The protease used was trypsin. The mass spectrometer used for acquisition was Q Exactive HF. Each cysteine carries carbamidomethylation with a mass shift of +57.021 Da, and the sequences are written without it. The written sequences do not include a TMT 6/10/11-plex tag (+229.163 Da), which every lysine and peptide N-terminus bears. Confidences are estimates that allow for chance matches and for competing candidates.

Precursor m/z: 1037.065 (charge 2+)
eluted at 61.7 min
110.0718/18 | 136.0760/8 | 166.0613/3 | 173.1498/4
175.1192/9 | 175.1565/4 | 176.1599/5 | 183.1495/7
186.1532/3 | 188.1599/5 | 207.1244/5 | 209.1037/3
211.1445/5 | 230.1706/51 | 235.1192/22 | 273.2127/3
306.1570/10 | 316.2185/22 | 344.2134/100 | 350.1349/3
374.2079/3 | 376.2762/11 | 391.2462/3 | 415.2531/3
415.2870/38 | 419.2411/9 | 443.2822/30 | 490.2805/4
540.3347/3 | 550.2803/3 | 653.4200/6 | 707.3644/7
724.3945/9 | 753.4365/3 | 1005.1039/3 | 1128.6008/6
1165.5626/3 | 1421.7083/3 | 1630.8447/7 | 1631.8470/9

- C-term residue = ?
  R, that is, arginine.

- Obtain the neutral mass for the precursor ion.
  The value is 2072.115 Da, the product of (m/z − 1.00728) and 2.

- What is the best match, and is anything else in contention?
  1) NVPIYEGYALPHAIMR: 99%

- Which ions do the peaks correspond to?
  344.2134 is b1 | 230.1706 is intact tag | 415.2870 is a2 | 443.2822 is b2 | 235.1192 is internal PH | 316.2185 is a1 | 110.0718 is immonium H | 306.1570 is y2 | 419.2411 is y3 | 724.3945 is y6 | 1631.8470 is y14 iso1 | 175.1192 is y1 | 136.0760 is immonium Y | 183.1495 is internal PI-CO | 707.3644 is y6-NH3 | 1630.8447 is y14 | 1128.6008 is y10 | 653.4200 is b4 | 207.1244 is internal PH-CO | 211.1445 is internal PI | 490.2805 is y4 | 209.1037 is internal HA | 540.3347 is b3 | 350.1349 is internal YEG | 550.2803 is internal PHAIM | 374.2079 is internal PIY

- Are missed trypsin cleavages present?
  Zero missed sites.